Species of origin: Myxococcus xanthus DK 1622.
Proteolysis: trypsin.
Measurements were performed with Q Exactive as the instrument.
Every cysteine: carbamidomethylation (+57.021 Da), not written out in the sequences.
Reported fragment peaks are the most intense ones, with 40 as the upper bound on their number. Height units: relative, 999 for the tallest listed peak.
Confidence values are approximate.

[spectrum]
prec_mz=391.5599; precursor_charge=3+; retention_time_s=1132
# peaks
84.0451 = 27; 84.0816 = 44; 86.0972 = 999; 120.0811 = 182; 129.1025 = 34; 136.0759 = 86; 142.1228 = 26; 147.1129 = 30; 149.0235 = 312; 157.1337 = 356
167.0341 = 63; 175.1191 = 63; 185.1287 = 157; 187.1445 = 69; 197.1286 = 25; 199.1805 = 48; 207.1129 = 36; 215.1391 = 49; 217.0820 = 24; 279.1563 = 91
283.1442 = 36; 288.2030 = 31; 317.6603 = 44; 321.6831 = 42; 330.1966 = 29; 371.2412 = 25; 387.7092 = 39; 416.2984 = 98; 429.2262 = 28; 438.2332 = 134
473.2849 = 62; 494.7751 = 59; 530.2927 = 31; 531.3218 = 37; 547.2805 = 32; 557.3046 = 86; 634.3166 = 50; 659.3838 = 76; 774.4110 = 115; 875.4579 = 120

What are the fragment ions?
147.1129,y1
416.2984,y3
531.3218,y4
659.3838,y5
330.1966,y5(2+)
774.4110,y6
387.7092,y6(2+)
875.4579,y7
438.2332,y7(2+)
494.7751,y8(2+)
530.2927,y9(2+)
185.1287,b2
129.1025,y1-H2O
321.6831,y5-NH3(2+)
429.2262,y7-H2O(2+)
157.1337,a2
187.1445,int LT-CO
197.1286,int LT-H2O
215.1391,int LT
217.0820,int TD
84.0451,Q-NH3 immonium
84.0816,K-NH3 immonium
86.0972,L/I immonium

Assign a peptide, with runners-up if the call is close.
LALTDQDLRK
ID confidence: confident

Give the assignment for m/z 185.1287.
Ion: b2. m/z: 185.1287. Corresponds to the first 2 residues (LA), charge 1+.

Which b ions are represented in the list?
b2.